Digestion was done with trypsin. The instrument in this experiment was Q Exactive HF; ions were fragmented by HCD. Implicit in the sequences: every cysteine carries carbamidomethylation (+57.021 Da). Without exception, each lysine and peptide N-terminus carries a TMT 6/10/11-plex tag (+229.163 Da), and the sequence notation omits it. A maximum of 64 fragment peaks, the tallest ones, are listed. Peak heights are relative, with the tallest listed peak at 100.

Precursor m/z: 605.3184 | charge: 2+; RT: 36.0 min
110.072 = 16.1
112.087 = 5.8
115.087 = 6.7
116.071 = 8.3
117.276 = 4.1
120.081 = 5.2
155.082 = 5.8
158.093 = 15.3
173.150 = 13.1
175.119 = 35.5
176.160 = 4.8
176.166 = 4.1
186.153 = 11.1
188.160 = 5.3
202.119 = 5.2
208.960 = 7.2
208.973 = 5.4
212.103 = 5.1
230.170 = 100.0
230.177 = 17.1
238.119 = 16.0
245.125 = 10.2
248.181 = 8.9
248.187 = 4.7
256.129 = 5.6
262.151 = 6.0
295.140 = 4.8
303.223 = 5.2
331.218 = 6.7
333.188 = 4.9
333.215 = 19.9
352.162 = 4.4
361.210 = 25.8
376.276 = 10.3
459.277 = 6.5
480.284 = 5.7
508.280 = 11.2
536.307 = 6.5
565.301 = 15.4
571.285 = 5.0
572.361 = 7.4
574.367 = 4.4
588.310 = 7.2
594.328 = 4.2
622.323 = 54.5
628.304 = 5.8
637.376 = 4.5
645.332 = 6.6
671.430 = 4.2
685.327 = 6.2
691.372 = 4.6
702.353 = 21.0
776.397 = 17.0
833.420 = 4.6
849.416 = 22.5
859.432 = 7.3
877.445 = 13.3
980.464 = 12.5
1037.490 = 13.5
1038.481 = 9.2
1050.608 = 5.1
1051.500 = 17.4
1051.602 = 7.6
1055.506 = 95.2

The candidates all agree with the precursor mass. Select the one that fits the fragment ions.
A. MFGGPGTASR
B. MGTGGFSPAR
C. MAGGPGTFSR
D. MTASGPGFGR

(A)
For the b and y ions, the match counts are 13 for A, 3 for B, 4 for C and 3 for D.

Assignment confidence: secure
Annotated peaks: R-NH3 immonium = 112.087 | F immonium = 120.081 | y1-NH3 = 158.093 | y1 = 175.119 | internal-GGP = 212.103 | tag ion = 230.170 | internal-PGT-H2O = 238.119 | y2-NH3 = 245.125 | internal-PGT = 256.129 | y2 = 262.151 | y3 = 333.188 | a1 = 333.215 | b1 = 361.210 | a2 = 480.284 | b2 = 508.280 | b3 = 565.301 | y6-NH3 = 571.285 | y6 = 588.310 | a4 = 594.328 | b4 = 622.323 | y7-NH3 = 628.304 | y7 = 645.332 | y8-NH3 = 685.327 | y8 = 702.353 | b6 = 776.397 | y9 = 849.416 | b7-H2O = 859.432 | b7 = 877.445